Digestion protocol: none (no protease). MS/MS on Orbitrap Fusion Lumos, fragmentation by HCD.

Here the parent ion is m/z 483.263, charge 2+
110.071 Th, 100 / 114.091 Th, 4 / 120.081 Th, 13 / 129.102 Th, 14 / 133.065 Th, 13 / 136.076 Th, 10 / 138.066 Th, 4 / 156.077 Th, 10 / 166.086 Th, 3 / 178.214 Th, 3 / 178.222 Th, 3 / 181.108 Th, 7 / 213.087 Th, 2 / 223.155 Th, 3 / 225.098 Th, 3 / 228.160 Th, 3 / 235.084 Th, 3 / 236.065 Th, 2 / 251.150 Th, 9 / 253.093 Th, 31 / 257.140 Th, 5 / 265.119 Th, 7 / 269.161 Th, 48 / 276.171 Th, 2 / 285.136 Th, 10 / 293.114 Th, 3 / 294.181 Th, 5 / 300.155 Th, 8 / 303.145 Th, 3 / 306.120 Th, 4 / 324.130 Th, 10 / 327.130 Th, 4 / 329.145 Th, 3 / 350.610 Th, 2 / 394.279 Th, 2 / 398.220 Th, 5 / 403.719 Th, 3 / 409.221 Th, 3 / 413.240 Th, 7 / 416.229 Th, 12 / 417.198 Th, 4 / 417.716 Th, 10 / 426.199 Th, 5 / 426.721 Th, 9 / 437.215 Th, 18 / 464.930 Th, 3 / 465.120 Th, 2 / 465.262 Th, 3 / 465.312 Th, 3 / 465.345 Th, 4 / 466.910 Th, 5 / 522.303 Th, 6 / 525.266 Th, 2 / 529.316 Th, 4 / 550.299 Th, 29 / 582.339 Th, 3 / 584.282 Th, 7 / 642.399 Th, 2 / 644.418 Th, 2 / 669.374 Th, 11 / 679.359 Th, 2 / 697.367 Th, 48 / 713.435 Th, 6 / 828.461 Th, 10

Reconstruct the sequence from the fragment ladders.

Precursor record: m/z 483.263 | charge 2+ | neutral mass 964.511 Da.

y ladder from the C-terminus, baseline water + proton = 19.018:
y2 269.161: +250.143 = a gap that fits H + L/I (order open)
y3 416.229: +147.068 = F
y4 529.316: +113.087 = L/I
y5 642.399: +113.083 = L/I
y6 713.435: +71.036 = A
y7 828.461: +115.026 = D
From the last y ion up to MH+: 137.06 = H

b series, read from the N-terminus, beginning at a proton (1.007):
b2 253.093: +252.086 = a gap that fits D + H (order open)
b3 324.130: +71.037 = A
b4 437.215: +113.085 = L/I
b5 550.299: +113.084 = L/I
b6 697.367: +147.068 = F
(MH+ - H2O) less the final b ion: 250.14 = a gap that fits H + L/I (order open)

Reading, N- to C-terminus: HDALLF[250.143] (unresolved stretches are given as masses). Leu and Ile weigh the same, so both are written L.

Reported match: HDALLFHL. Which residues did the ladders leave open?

HL accounts for the 250.143 gap (calc. 250.143).
The whole peptide comes to 964.513 Da, against 964.511 measured.

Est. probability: 99%
What each peak is:
- 110.07: imm(H)
- 114.09: y1-H2O
- 120.08: imm(F)
- 225.10: a2
- 235.08: b2-H2O
- 251.15: y2-H2O
- 253.09: b2
- 257.14: internal-FH-CO
- 269.16: y2
- 285.14: internal-FH
- 300.16: internal-DAL
- 306.12: b3-H2O
- 324.13: b3
- 398.22: y3-H2O
- 409.22: a4
- 413.24: internal-DALL
- 416.23: y3
- 417.72: b7^2
- 437.22: b4
- 522.30: a5
- 529.32: y4
- 550.30: b5
- 642.40: y5
- 669.37: a6
- 679.36: b6-H2O
- 697.37: b6
- 713.44: y6
- 828.46: y7